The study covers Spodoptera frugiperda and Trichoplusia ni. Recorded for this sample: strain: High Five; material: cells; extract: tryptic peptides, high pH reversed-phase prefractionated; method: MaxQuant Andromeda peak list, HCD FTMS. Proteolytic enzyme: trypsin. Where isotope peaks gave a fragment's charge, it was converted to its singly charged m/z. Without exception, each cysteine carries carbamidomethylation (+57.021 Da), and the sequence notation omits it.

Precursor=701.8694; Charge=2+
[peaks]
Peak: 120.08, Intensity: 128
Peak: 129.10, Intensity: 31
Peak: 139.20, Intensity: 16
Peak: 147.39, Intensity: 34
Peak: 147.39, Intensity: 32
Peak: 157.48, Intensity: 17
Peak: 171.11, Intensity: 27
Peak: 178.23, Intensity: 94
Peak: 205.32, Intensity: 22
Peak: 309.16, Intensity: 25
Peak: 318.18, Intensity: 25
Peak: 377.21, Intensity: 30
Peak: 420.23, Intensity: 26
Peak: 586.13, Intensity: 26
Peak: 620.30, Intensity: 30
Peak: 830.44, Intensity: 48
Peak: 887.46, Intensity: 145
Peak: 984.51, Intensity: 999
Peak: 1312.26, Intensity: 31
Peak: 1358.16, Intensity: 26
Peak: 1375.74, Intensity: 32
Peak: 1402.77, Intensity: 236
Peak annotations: immonium F at 120.08, b2 at 171.11, b3 at 318.18, y3 at 377.21, y5 at 620.30, y7 at 830.44, y8 at 887.46, y9 at 984.51
Candidate peptides:
- LGFTPGPIQDTTR: near certain
Modified residues: none | Chemical formula: C62H99N17O20 | Calculated monoisotopic mass: 1401.7252 Da | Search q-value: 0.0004 | Order not shown by the fragments: L1-G2, P7-I8, Q9-D10, T11-R13